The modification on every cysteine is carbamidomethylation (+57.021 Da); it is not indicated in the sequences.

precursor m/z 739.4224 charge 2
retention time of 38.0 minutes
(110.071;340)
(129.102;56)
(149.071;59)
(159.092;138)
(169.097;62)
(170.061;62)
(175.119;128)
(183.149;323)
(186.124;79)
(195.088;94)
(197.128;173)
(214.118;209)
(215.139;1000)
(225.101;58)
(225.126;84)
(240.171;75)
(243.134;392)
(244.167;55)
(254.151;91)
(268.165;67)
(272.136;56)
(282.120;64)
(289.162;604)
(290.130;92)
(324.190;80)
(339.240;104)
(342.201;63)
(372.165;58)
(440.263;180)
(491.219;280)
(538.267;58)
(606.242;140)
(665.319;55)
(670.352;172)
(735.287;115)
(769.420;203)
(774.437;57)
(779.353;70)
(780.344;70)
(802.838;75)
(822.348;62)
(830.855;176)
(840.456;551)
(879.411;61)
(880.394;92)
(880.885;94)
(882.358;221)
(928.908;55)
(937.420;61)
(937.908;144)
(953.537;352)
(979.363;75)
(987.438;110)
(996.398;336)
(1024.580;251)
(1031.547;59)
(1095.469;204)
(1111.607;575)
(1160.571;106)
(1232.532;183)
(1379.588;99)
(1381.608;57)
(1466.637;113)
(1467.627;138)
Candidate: VGPISAIAVTEPAPR (confidence 0.99)
Modifications: none | Chemical formula: C66H112N18O20 | Theoretical neutral mass: 1476.8300 Da | Mass error: +0.1 ppm | Explained intensity: 25% | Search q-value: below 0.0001 | Precursor neutral mass: 1476.830 Da
Fragment ions: 129.102 = a(2)+ | 175.119 = y(1)+ | 254.151 = b(3)+ | 268.165 = internal GPI | 440.263 = y(4)+ | 670.352 = y(6)+ | 769.420 = y(7)+ | 840.456 = y(8)+ | 953.537 = y(9)+ | 1024.580 = y(10)+ | 1111.607 = y(11)+
Probable second peptide in the scan: EIVNVGHSFHVNFEDSDNR (3+, m/z 739.01): 243.134 = b(2)+ | 289.162 = y(2)+ | 342.201 = b(3)+ | 491.219 = y(4)+ | 735.287 = y(6)+ | 882.358 = y(7)+ | 996.398 = y(8)+ | 1095.469 = y(9)+ | 1232.532 = y(10)+ | 1379.588 = y(11)+ | 1466.637 = y(12)+

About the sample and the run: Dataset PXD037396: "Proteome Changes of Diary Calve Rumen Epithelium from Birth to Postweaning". The sample was prepared from Bos taurus. Sample details: strain: Holstein; material: rumen epithelium. The proteins underwent trypsin digestion. Instrument = Q Exactive HF; fragmentation = HCD.